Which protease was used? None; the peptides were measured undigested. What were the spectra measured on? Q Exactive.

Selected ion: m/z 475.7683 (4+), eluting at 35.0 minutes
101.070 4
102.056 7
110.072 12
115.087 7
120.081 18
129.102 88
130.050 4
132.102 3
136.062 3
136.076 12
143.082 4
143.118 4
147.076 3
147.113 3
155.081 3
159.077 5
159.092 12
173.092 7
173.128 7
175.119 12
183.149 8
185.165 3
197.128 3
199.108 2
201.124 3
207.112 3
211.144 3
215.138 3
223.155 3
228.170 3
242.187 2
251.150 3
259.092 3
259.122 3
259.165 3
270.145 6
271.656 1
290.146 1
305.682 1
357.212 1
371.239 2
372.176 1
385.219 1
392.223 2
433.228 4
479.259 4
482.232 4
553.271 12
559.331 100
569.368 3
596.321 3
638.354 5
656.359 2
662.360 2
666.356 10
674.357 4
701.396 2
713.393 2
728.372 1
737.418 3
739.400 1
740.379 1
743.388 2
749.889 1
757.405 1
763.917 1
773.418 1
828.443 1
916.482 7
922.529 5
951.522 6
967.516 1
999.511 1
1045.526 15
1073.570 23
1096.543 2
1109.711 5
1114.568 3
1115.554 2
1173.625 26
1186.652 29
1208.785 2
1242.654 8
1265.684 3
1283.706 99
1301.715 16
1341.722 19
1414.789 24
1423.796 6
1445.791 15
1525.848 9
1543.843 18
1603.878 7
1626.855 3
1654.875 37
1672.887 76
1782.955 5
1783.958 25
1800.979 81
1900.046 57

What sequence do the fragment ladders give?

The precursor ion (m/z 475.7683, charge 4+) has a neutral mass of 1899.044 Da.

We read the y series from the C-terminus, starting from water plus a proton (19.018):
y1 175.119: +156.101 = R
y2 290.146: +115.027 = D
y4 559.331: +269.185 = a gap that fits L/I + R (order open)
y5 674.357: +115.026 = D
y7 916.482: +242.125 = a gap that fits E + L/I, or K + N (order open)
y8 1045.526: +129.044 = E
y9 1173.625: +128.099 = K
y10 1301.715: +128.090 = K
y11 1414.789: +113.074 = L/I
y12 1543.843: +129.054 = E
y13 1672.887: +129.044 = E
y14 1800.979: +128.092 = K
From the final y ion to the whole peptide (MH+): 99.07 = V

b-ion series, N-terminus onward, starting at 1.007 (a proton):
b2 228.170: +227.163 = a gap that fits K + V (order open)
b3 357.212: +129.042 = E
b? 1341.722: +984.510 = an unread stretch

Putting the steps together: VKEELKKE(242.125 Da)D(269.185 Da)DR. This is not a full sequence. L = Leu or Ile.

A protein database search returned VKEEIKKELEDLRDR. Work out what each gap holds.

242.125 = LE (calculated 242.127)
269.185 = LR (calculated 269.185)
Peptide mass: 1899.043 Da (calculated).

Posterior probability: 99%
Annotated peaks: 559.331 y4; 1283.706 y10-18; 1800.979 y14; 1672.887 y13; 1900.046 precursor; 1654.875 y13-18; 1173.625 y9; 1783.958 y14-17; 1414.789 y11; 1341.722 b11; 1543.843 y12; 1301.715 y10; 1045.526 y8; 175.119 y1; 916.482 y7; 102.056 immonium E; 1782.955 y14-18; 674.357 y5; 228.170 b2; 259.092 int. EE; 211.144 b2-17; 242.187 int. IK; 662.360 b11-18(2+); 385.219 int. DLR; 357.212 b3; 290.146 y2; 763.917 y12-17(2+); 271.656 y4-17(2+); 372.176 int. EEI